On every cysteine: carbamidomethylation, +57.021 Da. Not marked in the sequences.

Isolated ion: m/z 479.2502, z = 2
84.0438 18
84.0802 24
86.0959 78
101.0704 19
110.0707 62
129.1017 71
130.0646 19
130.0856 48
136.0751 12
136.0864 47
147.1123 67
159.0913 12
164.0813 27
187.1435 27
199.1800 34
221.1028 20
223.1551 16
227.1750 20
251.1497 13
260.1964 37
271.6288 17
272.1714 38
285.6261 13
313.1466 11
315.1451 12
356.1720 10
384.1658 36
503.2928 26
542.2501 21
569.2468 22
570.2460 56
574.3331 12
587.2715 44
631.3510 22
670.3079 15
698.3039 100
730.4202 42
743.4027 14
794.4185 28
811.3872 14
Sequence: (+26)-HGYWQLK
Est. probability: 85%
Competing matches: something else (15%)
Modified residues: an acetaldehyde adduct on the N-terminus | Calculated mass: 956.4868 Da | Precursor error: -1.0 ppm | Intensity explained: 70% | Bonds covered: 6 of 6 | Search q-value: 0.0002 | Residues the ladder does not order: none
Peak assignments: 84.04 imm Q-NH3, 84.08 imm K-NH3, 86.10 imm L/I, 101.07 imm Q, 110.07 imm H, 129.10 y1-H2O+, 130.09 y1-NH3+, 136.08 imm Y, 136.09 a1+, 147.11 y1+, 159.09 imm W, 164.08 b1+, 221.10 b2+, 260.20 y2+, 285.63 b4++, 315.15 int. WQ, 356.17 a3+, 384.17 b3+, 542.25 a4+, 570.25 b4+, 574.33 y4+, 670.31 a5+, 698.30 b5+, 794.42 y6+, 811.39 b6+

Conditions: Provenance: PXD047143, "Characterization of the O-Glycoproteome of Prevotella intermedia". Sample source (organism): Prevotella intermedia ATCC 25611 = DSM 20706. Recorded for this sample: strain: ATCC 25611. The digestion used trypsin. Run on Orbitrap Fusion Lumos.